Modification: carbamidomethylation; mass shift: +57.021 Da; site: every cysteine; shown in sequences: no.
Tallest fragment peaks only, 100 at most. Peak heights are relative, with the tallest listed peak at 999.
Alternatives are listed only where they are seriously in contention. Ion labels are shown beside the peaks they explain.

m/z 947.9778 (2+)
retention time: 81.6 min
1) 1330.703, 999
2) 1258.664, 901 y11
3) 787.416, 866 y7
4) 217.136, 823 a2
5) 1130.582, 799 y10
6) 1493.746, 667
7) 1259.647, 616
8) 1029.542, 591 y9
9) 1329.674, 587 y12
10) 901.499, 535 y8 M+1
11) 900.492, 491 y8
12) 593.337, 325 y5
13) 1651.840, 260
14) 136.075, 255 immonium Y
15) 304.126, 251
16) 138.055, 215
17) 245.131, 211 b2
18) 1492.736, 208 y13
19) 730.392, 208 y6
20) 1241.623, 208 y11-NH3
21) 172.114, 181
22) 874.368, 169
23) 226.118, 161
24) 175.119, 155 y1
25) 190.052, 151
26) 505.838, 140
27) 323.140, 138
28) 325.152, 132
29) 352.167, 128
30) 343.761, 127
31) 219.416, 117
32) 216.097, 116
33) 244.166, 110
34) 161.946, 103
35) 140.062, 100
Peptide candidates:
#1 MIGTYAQTELGHGTFIR: 0.99
Elemental formula: C84H131N23O25S | Monoisotopic mass: 1893.9407 Da | Mass error: +0.2 ppm | Explained intensity: 59% | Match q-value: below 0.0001 | Order not shown by the fragments: M1-I2, G3-T4, G13-I16

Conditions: The sample was taken from Mytilus edulis. Digest: trypsin. Spectra from Q Exactive.